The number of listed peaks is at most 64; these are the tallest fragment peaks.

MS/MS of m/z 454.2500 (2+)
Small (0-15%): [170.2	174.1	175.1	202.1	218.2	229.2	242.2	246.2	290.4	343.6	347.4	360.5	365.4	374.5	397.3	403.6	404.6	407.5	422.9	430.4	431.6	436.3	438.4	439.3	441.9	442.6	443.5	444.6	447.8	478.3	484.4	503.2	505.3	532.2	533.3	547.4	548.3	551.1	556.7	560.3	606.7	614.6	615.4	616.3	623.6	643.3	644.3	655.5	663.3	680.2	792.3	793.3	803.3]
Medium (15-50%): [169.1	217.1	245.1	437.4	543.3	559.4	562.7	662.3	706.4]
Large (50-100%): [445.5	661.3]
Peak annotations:
  246.2 y_2 +VK
  430.4 y_4 +SP
  543.3 y_5 +L
  706.4 y_6 +Y
  202.1 b_2 +NS
  478.3 b_4 +YL
  229.2 y_2-NH3
  174.1 a_2
  445.5 precursor-H2O++
  431.6 y_4 iso1
ID: NSYLSPVK
Match confidence: confident, 99%
Chemical formula: C41H66N10O13; Monoisotopic mass: 906.4811 Da; Error: +4.8 ppm; Share of listed intensity explained: 29%; Bond coverage: 4 of 7; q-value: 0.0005; Measured neutral mass: 906.485 Da

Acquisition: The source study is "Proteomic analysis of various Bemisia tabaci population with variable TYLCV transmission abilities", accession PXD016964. Species sampled: Bemisia tabaci. Experimental condition: material: whole adult insects; medium: cotton seedlings. For digestion, trypsin was used. Instrument of acquisition: LTQ Orbitrap Velos. MS2 resolution: low (0.5 m/z tolerance).